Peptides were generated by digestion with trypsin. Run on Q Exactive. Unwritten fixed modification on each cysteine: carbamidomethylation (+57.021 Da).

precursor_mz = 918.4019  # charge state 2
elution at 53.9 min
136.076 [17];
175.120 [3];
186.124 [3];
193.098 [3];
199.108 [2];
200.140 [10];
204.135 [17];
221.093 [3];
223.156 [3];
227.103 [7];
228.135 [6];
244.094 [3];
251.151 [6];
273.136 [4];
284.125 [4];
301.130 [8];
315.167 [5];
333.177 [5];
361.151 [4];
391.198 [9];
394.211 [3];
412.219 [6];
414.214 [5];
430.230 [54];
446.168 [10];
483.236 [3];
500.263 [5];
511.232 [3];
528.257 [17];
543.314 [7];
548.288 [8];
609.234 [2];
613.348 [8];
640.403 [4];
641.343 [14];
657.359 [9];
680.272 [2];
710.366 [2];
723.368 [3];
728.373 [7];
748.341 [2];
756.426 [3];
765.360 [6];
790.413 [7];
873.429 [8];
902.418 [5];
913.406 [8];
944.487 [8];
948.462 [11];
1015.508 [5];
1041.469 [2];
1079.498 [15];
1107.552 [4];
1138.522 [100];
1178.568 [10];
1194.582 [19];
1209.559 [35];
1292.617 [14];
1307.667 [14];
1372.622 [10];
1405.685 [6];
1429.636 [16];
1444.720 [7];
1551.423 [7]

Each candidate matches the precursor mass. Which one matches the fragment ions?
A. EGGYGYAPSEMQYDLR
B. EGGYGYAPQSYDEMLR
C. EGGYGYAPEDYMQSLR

B
Matched b and y ion counts: 7 for A, 9 for B and 7 for C.

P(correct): 99%
Peaks accounted for: [(1138.522, "y9"), (1209.559, "y10"), (136.076, "immonium Y"), (1429.636, "y12"), (1372.622, "y11"), (446.168, "b5-H2O"), (913.406, "y7"), (548.288, "y4"), (175.120, "y1"), (244.094, "b3"), (609.234, "b6-H2O"), (1041.469, "y8"), (680.272, "b7-H2O")]
Likely co-fragmented peptide: NLYHLSYGMVNLPEGK/2 at m/z 917.96, with y2 204.135, b2 228.135, y3 333.177, b3 391.198, y4 430.230, b4 528.257, y5 543.314, b5 641.343, y6 657.359, b6 728.373, y7 756.426, y9 944.487, b8 948.462, b9 1079.498, y10 1107.552, b10 1178.568, y11 1194.582, b11 1292.617, y12 1307.667, y13 1444.720